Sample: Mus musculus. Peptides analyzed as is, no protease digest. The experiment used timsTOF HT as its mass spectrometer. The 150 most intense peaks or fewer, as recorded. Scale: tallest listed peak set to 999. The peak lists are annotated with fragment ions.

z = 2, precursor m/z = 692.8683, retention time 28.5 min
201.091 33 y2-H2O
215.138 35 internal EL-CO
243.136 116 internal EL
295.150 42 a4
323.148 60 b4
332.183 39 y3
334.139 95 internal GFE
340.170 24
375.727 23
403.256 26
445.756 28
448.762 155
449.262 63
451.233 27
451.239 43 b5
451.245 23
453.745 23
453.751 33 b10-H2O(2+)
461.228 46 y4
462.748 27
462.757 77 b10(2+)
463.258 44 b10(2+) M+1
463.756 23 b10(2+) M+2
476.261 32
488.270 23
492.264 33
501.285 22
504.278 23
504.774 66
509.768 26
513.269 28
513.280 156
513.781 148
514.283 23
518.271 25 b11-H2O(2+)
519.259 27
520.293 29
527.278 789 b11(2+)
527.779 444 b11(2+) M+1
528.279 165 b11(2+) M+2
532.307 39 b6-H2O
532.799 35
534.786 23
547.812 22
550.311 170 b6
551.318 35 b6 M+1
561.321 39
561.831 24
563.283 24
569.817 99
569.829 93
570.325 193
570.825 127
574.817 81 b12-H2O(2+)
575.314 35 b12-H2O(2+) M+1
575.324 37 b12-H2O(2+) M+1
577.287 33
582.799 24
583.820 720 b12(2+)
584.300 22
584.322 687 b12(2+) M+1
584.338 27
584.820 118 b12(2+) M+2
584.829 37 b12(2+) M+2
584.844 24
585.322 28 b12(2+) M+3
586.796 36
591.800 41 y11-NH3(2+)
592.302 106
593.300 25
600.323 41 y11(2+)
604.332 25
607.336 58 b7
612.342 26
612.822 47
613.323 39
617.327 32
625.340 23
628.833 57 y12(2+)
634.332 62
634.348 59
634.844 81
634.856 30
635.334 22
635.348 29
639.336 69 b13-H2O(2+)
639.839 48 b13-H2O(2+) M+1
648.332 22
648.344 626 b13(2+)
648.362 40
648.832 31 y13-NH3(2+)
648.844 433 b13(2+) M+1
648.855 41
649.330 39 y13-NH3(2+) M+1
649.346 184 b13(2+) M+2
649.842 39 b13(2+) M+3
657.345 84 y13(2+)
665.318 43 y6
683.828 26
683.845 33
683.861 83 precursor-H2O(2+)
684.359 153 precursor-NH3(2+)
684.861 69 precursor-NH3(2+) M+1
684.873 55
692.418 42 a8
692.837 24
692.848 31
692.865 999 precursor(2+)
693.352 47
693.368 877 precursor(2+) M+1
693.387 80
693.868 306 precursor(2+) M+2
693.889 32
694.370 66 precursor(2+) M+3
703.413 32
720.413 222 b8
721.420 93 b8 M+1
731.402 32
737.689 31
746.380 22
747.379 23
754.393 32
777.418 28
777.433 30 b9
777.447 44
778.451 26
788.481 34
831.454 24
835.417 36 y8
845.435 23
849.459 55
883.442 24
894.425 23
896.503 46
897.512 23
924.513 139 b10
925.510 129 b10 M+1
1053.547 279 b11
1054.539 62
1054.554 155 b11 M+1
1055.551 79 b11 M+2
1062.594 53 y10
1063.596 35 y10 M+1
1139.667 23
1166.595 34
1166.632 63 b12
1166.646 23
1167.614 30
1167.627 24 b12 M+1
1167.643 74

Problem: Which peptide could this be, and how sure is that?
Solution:
  AGGHKVGLGFELEA (confidence 99%)

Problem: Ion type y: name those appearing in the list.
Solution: y3, y4, y6, y8, y10, y11, y12 and y13.